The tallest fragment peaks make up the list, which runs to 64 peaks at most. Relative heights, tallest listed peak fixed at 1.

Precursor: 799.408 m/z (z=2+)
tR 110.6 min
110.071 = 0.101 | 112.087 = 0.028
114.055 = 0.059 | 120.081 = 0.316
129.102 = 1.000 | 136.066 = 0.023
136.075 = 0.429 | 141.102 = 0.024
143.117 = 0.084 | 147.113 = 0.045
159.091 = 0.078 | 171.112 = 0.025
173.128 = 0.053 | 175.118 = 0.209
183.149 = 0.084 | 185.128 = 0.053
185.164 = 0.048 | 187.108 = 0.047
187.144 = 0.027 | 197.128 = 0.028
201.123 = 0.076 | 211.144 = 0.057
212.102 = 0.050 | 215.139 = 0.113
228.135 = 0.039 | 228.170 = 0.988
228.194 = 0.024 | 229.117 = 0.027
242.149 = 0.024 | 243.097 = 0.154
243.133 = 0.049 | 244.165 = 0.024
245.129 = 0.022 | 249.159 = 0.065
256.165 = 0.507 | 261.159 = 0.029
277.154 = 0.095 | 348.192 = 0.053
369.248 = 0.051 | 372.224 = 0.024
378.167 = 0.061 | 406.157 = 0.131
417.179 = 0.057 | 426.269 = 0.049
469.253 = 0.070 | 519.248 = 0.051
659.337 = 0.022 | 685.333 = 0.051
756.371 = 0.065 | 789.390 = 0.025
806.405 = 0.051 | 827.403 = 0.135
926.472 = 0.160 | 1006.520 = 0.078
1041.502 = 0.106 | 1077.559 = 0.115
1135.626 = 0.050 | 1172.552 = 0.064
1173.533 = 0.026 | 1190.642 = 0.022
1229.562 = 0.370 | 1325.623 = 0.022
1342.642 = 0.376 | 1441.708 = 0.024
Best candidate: (cam)-VVIGMDVAASEFFR
Conf.: medium
Precursor neutral mass: 1596.801 Da
Marked peaks: y1 (175.118), y3 (469.253), y5 (685.333), y6 (756.371), y7 (827.403), y8 (926.472), y9 (1041.502), y10 (1172.552), y11 (1229.562), y12 (1342.642), y13 (1441.708), b2 (256.165), b3 (369.248), b4 (426.269), y12-NH3 (1325.623), a1 (129.102), a2 (228.170), int. IG-CO (143.117), int. IG (171.112), int. VAA (242.149), int. IGMD (417.179), Imm-R-NH3 (112.087), Imm-F (120.081)

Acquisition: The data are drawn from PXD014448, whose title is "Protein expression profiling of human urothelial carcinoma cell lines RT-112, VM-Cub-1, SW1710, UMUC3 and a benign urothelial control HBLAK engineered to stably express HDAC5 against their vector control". The analysed material came from Homo sapiens. The sample: strain: UM-UC-3; material: cultured cells; genotype: HDAC5 overexpression (lentiviral); health: urothelial carcinoma; medium: DMEM GlutaMAX with 10% fetal calf serum. The proteins underwent trypsin digestion. Spectra from Q Exactive, fragmentation method HCD.